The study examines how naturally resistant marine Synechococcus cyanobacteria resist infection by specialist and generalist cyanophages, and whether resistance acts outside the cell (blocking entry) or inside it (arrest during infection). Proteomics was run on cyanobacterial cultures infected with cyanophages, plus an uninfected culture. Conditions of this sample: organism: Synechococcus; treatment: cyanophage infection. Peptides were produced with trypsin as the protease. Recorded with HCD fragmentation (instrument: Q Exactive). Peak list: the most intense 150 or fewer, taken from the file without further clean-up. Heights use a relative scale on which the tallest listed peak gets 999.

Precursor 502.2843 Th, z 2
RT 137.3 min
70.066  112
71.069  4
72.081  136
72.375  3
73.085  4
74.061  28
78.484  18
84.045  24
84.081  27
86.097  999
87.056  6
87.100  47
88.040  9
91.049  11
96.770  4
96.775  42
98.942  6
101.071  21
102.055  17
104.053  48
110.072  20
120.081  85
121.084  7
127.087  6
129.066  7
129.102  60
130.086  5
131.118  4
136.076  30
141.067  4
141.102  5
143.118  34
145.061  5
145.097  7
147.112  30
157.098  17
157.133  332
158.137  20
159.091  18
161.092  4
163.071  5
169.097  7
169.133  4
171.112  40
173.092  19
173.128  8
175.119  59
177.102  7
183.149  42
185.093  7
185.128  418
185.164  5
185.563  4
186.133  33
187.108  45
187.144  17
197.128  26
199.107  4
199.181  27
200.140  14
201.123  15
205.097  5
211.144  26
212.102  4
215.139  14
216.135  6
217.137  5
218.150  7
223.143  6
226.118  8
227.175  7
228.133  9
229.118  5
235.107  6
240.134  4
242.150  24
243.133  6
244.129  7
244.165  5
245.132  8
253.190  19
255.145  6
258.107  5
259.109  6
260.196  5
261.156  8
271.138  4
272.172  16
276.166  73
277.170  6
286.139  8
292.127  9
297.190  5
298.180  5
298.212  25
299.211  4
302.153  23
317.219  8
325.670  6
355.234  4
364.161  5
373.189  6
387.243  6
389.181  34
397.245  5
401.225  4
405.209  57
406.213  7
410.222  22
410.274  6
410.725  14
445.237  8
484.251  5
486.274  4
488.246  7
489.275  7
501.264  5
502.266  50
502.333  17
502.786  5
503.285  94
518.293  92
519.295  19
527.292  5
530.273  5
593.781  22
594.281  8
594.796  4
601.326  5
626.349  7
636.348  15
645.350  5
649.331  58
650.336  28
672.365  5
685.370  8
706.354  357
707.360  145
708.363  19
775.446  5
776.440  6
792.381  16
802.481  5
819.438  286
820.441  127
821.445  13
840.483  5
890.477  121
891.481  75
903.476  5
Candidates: {"IALGMIETR": 0.99}
Monoisotopic mass: 1002.5532 Da; Matched intensity: 70%; Backbone bonds with an ion: 8 of 8; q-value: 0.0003
Peak labels: 175.119 -> y1, 276.166 -> y2, 405.209 -> y3, 518.293 -> y4, 649.331 -> y5, 706.354 -> y6, 819.438 -> y7, 410.222 -> y7^2, 890.477 -> y8, 185.128 -> b2, 298.212 -> b3, 355.234 -> b4, 486.274 -> b5, 157.133 -> a2, 143.118 -> LG-CO internal, 171.112 -> LG internal, 215.139 -> IE-CO internal, 217.137 -> MI-CO internal, 242.150 -> ALG internal, 243.133 -> IE internal, 245.132 -> MI internal, 302.153 -> LGM internal, 373.189 -> ALGM internal, 74.061 -> immonium T, 84.045 -> immonium E-H2O, 86.097 -> immonium L/I, 102.055 -> immonium E, 104.053 -> immonium M, 87.100 -> immonium L/I isotope, 158.137 -> a2 isotope, 186.133 -> b2 isotope, 277.170 -> y2 isotope, 406.213 -> y3 isotope, 410.725 -> y7^2 isotope, 519.295 -> y4 isotope, 650.336 -> y5 isotope, 707.360 -> y6 isotope, 708.363 -> y6 2nd isotope, 820.441 -> y7 isotope, 821.445 -> y7 2nd isotope, 891.481 -> y8 isotope